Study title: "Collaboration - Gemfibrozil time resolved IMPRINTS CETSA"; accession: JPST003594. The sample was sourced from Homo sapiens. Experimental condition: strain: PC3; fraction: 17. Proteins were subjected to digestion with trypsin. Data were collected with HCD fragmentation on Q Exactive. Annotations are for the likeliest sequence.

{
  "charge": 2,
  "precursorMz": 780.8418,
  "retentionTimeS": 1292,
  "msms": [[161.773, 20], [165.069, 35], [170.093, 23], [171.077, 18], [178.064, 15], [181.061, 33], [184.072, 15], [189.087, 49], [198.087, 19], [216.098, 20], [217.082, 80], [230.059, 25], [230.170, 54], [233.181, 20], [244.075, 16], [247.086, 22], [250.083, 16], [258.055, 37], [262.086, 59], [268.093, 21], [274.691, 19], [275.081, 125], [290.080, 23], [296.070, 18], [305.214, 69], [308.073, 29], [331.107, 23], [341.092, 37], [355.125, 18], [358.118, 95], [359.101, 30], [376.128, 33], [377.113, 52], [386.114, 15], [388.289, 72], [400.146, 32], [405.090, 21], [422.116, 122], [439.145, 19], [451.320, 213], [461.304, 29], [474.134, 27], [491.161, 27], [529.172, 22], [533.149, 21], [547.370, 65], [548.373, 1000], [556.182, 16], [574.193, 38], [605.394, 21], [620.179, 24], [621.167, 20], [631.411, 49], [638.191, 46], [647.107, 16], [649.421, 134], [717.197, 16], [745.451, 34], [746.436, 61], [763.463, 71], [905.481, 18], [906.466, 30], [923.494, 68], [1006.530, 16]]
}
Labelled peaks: 451.32: y1, 548.37: y2, 649.42: y3, 763.46: y4, 923.49: y5, 217.08: b2, 377.11: b3, 491.16: b4, 638.19: b5, 631.41: y3-H2O, 745.45: y4-H2O, 746.44: y4-NH3, 905.48: y5-H2O, 906.47: y5-NH3, 1006.53: y6-CH4SO, 359.10: b3-H2O, 474.13: b4-NH3, 574.19: b5-CH4SO, 620.18: b5-H2O, 621.17: b5-NH3, 189.09: a2, 198.09: internal-NT-H2O, 216.10: internal-NT, 247.09: internal-C(cam)N-CO, 262.09: internal-NM(ox), 275.08: internal-C(cam)N, 290.08: internal-EC(cam), 308.07: internal-M(ox)C(cam), 358.12: internal-C(cam)NT-H2O, 376.13: internal-C(cam)NT, 422.12: internal-C(cam)NM(ox), 305.21: whole tag
ID: SEC(cam)NM(ox)C(cam)NTPK(tmtpro)
Posterior probability: 99%
Runners-up: none
PTMs: carbamidomethylation on C3, oxidation on M5, carbamidomethylation on C6 and a TMTpro tag on K10
Monoisotopic mass: 1559.6703 Da
Precursor mass error: -0.8 ppm
Intensity explained: 77%
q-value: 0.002
Protein: Zinc finger Ran-binding domain-containing protein 2 (ZRANB2, O95218)
Location: 83-92
Species: Homo sapiens
Neutral mass: 1559.669 Da